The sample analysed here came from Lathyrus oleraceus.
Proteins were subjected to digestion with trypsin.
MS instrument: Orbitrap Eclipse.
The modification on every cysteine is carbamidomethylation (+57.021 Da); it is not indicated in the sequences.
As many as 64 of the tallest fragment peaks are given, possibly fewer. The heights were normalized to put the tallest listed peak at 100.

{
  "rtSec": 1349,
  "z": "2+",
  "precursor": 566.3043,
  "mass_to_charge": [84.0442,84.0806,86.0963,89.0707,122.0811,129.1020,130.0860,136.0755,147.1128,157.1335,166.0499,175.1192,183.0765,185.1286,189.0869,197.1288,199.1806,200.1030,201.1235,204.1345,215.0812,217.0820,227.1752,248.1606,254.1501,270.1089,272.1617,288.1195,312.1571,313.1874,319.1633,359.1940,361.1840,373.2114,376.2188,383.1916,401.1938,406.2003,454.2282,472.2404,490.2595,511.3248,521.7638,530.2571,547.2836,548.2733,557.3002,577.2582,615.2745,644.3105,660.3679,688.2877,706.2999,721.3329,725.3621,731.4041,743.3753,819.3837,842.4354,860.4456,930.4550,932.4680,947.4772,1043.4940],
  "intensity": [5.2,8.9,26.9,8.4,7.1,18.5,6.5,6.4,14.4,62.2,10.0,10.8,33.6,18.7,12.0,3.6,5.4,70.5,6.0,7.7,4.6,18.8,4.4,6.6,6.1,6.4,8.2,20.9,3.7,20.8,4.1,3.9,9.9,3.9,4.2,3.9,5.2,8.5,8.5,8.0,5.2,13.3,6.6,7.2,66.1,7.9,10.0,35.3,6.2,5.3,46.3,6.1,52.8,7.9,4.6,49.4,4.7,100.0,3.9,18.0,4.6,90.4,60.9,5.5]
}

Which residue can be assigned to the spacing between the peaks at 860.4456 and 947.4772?
It works out to 87.0316, which fits serine (S) (residue mass 87.0320).

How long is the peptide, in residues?
It has 11 residues.

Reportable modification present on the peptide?
Modifications to report: none.

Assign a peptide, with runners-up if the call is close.
* ALSEAIGNQTK (very strong, 99%)

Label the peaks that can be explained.
  147.1128 y1
  248.1606 y2
  376.2188 y3
  490.2595 y4
  547.2836 y5
  660.3679 y6
  731.4041 y7
  860.4456 y8
  947.4772 y9
  185.1286 b2
  272.1617 b3
  472.2404 b5
  129.1020 y1-H2O
  130.0860 y1-NH3
  359.1940 y3-NH3
  530.2571 y5-NH3
  842.4354 y8-H2O
  930.4550 y9-NH3
  254.1501 b3-H2O
  383.1916 b4-H2O
  454.2282 b5-H2O
  157.1335 a2
  557.3002 p-H2O(2+)
  189.0869 int SE-CO
  201.1235 int LS
  217.0820 int SE
  270.1089 int SEA-H2O
  288.1195 int SEA
  84.0442 E-H2O immonium
  84.0806 K-NH3 immonium
  86.0963 L/I immonium

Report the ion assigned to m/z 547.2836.
Assignment for m/z 547.2836: y5, i.e. the last 5 residues (GNQTK), charge 1+.

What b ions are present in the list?
b2, b3 and b5.

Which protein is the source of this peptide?
GTP-binding protein BRASSINAZOLE INSENSITIVE PALE GREEN 2 (KIW84_032561, A0A9D4XYV8, Pisum sativum), residues 601 to 611.